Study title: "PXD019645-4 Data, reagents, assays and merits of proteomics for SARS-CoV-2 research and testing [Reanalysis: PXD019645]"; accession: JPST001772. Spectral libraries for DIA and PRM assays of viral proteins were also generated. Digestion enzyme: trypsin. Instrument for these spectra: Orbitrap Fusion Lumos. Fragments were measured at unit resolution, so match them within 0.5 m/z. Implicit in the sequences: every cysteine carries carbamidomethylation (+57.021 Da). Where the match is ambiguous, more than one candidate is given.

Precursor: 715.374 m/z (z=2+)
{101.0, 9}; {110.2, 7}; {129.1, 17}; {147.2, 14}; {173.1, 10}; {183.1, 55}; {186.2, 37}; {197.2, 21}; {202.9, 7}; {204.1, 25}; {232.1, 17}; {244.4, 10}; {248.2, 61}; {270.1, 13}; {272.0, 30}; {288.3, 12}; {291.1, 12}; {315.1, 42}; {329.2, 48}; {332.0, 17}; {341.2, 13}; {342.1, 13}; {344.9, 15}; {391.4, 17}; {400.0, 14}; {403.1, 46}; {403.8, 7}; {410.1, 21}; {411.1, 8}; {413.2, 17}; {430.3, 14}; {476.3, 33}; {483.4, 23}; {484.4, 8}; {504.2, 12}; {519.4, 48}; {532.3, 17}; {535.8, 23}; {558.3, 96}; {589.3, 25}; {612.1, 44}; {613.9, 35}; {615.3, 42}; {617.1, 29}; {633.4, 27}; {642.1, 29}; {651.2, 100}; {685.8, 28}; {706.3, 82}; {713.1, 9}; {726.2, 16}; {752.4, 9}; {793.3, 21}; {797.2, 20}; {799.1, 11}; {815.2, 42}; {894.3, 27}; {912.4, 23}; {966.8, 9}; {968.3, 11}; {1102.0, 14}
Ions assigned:
y_1 147.2
y_2 204.1
y_3 332.0
y_4 403.1
y_8 815.2
b_3 329.2
b_6 615.3
b_8²⁺ 413.2
b_9 912.4
b_12²⁺ 613.9
b_2-NH3 197.2
a_2 186.2
a_1 or y_1-H2O 129.1
parent-H2O²⁺ 706.3
Peptide: RGDASKPLSDAQGK
Est. probability: 99%
Modified residues: none; Formula: C58H100N20O22; Calculated monoisotopic mass: 1428.7321 Da; Intensity explained: 30%; Cleavages seen: 8 of 13